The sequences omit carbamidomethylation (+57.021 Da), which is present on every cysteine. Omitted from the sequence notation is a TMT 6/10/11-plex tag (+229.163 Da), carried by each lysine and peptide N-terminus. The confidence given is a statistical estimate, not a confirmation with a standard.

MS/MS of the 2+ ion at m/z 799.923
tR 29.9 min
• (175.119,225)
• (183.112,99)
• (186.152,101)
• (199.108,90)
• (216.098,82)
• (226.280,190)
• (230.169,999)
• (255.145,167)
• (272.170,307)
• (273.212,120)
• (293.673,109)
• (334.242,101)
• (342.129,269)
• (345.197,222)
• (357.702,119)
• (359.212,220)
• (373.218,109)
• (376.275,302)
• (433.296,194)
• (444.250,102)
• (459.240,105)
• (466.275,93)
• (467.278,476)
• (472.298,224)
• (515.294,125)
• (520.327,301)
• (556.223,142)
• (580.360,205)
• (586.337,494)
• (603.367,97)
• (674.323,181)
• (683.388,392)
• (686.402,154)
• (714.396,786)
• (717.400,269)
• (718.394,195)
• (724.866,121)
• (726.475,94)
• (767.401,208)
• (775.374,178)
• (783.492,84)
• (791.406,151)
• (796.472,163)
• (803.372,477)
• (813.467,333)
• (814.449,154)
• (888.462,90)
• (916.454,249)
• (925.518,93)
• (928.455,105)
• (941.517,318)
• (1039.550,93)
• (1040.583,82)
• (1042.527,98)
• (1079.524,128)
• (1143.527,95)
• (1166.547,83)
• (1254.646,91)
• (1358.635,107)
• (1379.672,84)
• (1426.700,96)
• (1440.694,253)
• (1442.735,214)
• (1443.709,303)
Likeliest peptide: DNTNEIYSGK, 99%
Molecular formula: C63[13C]8H113N15[15N]2O24
Matched intensity: 35%
Bond coverage: 9 of 9
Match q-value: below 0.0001
Protein match: Integrin beta-1 (ITGB1, P05556)
Location: 542-551
Taxon: Homo sapiens
Observed mass: 1597.831 Da
Residues whose order the peaks leave open: none
Peak identities:
  376.275 y1
  433.296 y2
  520.327 y3
  683.388 y4
  796.472 y5
  925.518 y6
  1039.550 y7
  1254.646 y9
  345.197 b1
  459.240 b2
  674.323 b4
  803.372 b5
  916.454 b6
  1079.524 b7
  1166.547 b8
  775.374 a5
  888.462 a6
  791.406 prec-NH3++
  230.169 intact tag

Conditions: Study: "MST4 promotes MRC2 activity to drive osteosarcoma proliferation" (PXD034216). The biological material was derived from Homo sapiens. Proteolysis: trypsin. Spectra from Orbitrap Fusion, fragmentation method HCD.